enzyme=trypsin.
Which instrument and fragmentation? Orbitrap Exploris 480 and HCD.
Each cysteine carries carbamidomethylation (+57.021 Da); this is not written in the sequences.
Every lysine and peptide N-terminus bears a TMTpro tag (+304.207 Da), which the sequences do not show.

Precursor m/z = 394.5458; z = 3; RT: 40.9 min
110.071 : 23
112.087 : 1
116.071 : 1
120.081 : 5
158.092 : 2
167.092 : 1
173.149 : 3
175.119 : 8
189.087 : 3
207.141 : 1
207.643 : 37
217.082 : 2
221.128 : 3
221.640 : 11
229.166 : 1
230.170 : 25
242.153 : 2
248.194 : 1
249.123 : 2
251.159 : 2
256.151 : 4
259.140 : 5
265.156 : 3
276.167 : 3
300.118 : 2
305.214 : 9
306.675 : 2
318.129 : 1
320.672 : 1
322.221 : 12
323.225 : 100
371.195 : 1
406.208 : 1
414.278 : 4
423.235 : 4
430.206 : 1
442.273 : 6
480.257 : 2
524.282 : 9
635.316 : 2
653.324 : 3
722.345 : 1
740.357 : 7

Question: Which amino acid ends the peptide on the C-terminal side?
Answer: R (arginine).

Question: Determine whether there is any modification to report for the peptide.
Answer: No reportable modification.

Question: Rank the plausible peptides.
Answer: HSETFTR (confidence 99%)

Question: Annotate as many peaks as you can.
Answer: 110.071 [imm. H], 112.087 [imm. R-NH3], 120.081 [imm. F], 158.092 [y1-NH3], 175.119 [y1], 221.640 [b1²⁺], 256.151 [b2-H2O²⁺], 259.140 [y2-NH3], 265.156 [b2²⁺], 276.167 [y2], 300.118 [int. SET-H2O], 305.214 [tag ion], 318.129 [int. SET], 320.672 [b3-H2O²⁺], 371.195 [b4-H2O²⁺], 406.208 [y3-NH3], 414.278 [a1], 423.235 [y3], 442.273 [b1], 524.282 [y4], 635.316 [y5-H2O], 653.324 [y5], 722.345 [y6-H2O], 740.357 [y6]